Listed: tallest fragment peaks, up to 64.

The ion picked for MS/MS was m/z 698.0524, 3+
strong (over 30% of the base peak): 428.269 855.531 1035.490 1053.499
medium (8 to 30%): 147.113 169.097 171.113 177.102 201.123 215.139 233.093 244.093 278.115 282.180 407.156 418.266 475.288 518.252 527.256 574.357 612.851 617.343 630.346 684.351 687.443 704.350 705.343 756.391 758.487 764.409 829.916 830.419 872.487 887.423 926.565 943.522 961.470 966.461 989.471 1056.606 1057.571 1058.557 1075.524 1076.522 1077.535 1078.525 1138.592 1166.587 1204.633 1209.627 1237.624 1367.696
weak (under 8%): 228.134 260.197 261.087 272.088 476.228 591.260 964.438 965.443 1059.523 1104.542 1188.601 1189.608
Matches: {"SRPYLFSN(deam)SLAPAIVGASIK": "98%"}
Chemical formula: C96H154N24O28
Precursor error: -0.5 ppm
Matched intensity: 53%
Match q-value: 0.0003
Observed mass: 2091.135 Da
Order taken from the database: S1-L5, S7-N8, P12-A13, A17-S18
What each peak is: 147.113: y1, 169.097: internal AP, 201.123: y4-NH3^2+, 228.134: internal VGA, 260.197: y2, 282.180: internal LAP, 418.266: y4, 428.269: y9^2+, 475.288: y5, 518.252: b9-H2O^2+, 527.256: b9^2+, 574.357: y6, 612.851: y13-NH3^2+, 617.343: b5, 687.443: y7, 764.409: b6, 855.531: y9, 926.565: y10, 966.461: b8, 1035.490: b9-H2O, 1053.499: b9, 1138.592: a10, 1166.587: b10, 1209.627: a11, 1237.624: b11

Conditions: Sample from Maribacter sp. MAR_2009_72. Experimental condition: strain: MAR_2009_72 (DSM 29384); material: cells; medium: HaHa_100V with 0.3 g/L casamino acids; treatment: galactose; dose: 2 g/L; time: harvest at OD600 0.25. Peptides were produced with trypsin as the protease. How were the spectra acquired? On Q Exactive HF, using HCD.